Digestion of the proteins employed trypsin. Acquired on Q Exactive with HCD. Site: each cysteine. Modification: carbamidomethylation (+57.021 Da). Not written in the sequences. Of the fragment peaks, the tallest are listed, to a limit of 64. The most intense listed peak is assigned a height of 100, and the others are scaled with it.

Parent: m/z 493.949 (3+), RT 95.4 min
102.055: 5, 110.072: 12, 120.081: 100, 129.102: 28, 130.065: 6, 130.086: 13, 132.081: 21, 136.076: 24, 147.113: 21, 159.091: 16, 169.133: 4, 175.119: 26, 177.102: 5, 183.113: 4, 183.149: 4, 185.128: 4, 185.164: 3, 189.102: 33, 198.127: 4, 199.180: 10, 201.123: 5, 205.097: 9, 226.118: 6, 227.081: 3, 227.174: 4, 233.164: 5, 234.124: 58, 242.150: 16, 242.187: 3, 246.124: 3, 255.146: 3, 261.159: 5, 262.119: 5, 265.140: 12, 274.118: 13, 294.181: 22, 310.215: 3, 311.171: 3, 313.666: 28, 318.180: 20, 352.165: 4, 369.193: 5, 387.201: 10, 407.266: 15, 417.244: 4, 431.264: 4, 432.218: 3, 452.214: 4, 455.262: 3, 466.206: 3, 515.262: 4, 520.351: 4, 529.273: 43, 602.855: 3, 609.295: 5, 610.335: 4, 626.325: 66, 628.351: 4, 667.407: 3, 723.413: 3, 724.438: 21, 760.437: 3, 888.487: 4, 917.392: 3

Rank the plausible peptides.
IQLSWLLPPQER, probability 0.99

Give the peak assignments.
imm. E 102.055
imm. W 159.091
y1 175.119
b2 242.150
y4^2 265.140
y5^2 313.666
int(LSW-H2O) 369.193
int(LSW) 387.201
y3 432.218
int(PPQE) 452.214
int(QLSW) 515.262
y4 529.273
y5-NH3 609.295
b5-H2O 610.335
y5 626.325
b5 628.351
b6-H2O 723.413

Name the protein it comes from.
Receptor-type tyrosine-protein phosphatase F (PTPRF, P10586), residues 528 to 539.

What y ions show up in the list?
y1, y3, y4 and y5.